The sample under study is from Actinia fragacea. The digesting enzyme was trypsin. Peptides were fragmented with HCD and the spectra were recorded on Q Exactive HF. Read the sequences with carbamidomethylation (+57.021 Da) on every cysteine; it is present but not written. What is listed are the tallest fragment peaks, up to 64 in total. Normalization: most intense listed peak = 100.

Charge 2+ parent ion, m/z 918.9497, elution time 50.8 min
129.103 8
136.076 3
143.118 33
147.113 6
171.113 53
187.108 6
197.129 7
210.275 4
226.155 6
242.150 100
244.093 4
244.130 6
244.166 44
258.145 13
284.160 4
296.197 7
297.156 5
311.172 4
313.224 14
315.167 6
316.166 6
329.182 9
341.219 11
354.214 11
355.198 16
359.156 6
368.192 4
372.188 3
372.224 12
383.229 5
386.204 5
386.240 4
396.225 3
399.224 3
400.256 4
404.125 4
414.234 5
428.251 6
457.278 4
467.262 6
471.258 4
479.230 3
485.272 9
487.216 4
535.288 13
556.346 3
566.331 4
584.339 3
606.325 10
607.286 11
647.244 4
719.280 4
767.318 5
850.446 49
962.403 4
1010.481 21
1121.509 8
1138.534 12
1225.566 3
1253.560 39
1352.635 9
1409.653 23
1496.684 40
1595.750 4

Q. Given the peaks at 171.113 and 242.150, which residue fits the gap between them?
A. gap=71.037; residue=alanine (A); residue mass=71.037

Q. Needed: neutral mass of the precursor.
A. Taking the proton mass 1.00728 off the m/z and then multiplying by 2 gives 1835.885 Da.

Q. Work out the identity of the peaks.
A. 129.103 y1-H2O+, 136.076 imm(Y), 143.118 a2+, 147.113 y1+, 171.113 b2+, 187.108 VS internal, 226.155 y2-H2O+, 242.150 b3+, 244.093 DQ internal, 244.130 VSG internal, 244.166 y2+, 258.145 AVS internal, 313.224 a4+, 315.167 AVSG internal, 316.166 PFA internal, 341.219 b4+, 354.214 y3-H2O+, 355.198 y3-NH3+, 359.156 SGVD internal, 372.224 y3+, 400.256 a5+, 404.125 DQC internal, 428.251 b5+, 457.278 a6+, 467.262 b6-H2O+, 479.230 PFAY internal, 485.272 b6+, 535.288 y4+, 556.346 a7+, 566.331 b7-H2O+, 584.339 b7+, 606.325 y5+, 607.286 PFAYQ internal, 850.446 y7+, 1010.481 y8+, 1121.509 y9-NH3+, 1138.534 y9+, 1253.560 y10+, 1352.635 y11+, 1409.653 y12+, 1496.684 y13+, 1595.750 y14+

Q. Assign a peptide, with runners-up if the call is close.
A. GIAVSGVDQCPFAYQPK
Estimated probability: 0.99

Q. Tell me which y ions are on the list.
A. y1, y2, y3, y4, y5, y7, y8, y9, y10, y11, y12, y13 and y14.

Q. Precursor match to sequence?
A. The calculated value is m/z 918.9511, and the resulting error is -1.5 ppm.

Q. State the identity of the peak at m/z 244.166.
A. The peak at m/z 244.166 belongs to y2+, i.e. the last 2 residues (PK), charge 1+.

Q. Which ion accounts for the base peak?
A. m/z 242.150 represents b3+, namely the first 3 residues (GIA), charge 1+.